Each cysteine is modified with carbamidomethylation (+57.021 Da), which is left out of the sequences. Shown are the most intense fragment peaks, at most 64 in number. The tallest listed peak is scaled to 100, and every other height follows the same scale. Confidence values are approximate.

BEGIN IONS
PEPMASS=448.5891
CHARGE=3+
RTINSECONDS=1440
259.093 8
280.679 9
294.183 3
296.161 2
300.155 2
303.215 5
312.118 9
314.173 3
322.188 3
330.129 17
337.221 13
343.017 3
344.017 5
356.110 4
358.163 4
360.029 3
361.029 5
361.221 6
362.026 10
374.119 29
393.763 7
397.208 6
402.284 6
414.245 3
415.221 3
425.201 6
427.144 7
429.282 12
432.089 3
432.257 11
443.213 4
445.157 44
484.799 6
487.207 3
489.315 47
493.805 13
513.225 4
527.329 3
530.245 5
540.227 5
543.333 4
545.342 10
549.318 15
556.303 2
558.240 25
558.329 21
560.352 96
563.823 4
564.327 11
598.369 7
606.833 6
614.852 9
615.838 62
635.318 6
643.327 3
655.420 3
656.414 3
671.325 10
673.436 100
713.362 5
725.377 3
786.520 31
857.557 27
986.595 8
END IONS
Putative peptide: LDEEAILASVRK (99%)
PTMs: none
Molecular formula: C58H102N16O20
Share of listed intensity explained: 83%
Bonds covered: 10 of 11
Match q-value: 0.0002
Protein match: Pyruvate dehydrogenase complex, E1 component, pyruvate dehydrogenase, beta subunit (pdhB, Q1D8Y7)
Location: 241-252
Organism: Myxococcus xanthus
Precursor neutral mass: 1342.745 Da
Residues whose order the peaks leave open: R11-K12
Fragment assignments:
673.436 y6+
560.352 y5+
615.838 y11++
489.315 y4+
445.157 int(DEEA)
786.520 y7+
374.119 int(DEE)
857.557 y8+
558.240 b5+
558.329 y10++
330.129 int(EEA)
549.318 y10-H2O++
337.221 y6++
493.805 y9++
429.282 y8++
671.325 b6+
312.118 int(EEA-H2O)
280.679 y5++
259.093 int(EE)
986.595 y9+
393.763 y7++
402.284 y3+
606.833 y11-H2O++
484.799 y9-H2O++
540.227 b5-H2O+
303.215 y2+
530.245 a5+
443.213 int(EEAI)
358.163 b3+
356.110 int(DEE-H2O)
656.414 y6-NH3+
414.245 int(ASVR)
487.207 b4+
314.173 int(EAI)
655.420 y6-H2O+
643.327 a6+
296.161 int(EAI-H2O)

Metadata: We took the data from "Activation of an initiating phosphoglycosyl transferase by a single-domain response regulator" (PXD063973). organism=Myxococcus xanthus DK 1622. Recorded for this sample: strain: DK1622 background; material: cells. The digestion used trypsin. Fragmentation was carried out by HCD, with Orbitrap Exploris 480 as the instrument.